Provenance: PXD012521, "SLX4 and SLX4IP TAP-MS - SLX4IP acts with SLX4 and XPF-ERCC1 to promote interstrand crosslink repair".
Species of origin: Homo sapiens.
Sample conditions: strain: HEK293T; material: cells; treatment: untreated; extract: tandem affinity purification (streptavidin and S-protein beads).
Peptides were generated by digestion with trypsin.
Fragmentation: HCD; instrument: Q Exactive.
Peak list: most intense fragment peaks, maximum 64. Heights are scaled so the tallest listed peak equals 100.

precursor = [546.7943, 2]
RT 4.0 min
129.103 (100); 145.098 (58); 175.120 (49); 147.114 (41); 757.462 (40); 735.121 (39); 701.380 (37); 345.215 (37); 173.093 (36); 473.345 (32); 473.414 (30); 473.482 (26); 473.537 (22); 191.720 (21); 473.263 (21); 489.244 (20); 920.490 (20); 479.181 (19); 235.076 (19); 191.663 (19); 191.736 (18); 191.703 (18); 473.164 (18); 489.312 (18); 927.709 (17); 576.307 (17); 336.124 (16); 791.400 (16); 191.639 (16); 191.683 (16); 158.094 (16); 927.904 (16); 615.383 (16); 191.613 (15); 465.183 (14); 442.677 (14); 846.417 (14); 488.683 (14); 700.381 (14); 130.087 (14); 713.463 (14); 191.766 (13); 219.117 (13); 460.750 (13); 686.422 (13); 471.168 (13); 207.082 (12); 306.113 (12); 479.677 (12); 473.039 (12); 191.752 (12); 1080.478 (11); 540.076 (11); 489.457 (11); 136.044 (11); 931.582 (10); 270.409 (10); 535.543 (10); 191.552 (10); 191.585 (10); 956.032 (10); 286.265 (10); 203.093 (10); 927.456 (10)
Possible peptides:
* TAM(+31.99)AAAKAPTK (prob. 0.90)
Mods: dioxidation on M3 | Error: +8.7 ppm | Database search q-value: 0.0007 | Neutral mass: 1091.574 Da
Peak labels:
mz,ion
147.11,y1
345.22,y3
615.38,y6
686.42,y7
757.46,y8
920.49,y9
460.75,y9^2
173.09,b2
336.12,b3
129.10,y1-H2O
130.09,y1-NH3
145.10,a2
306.11,int(AM(+31.99)A)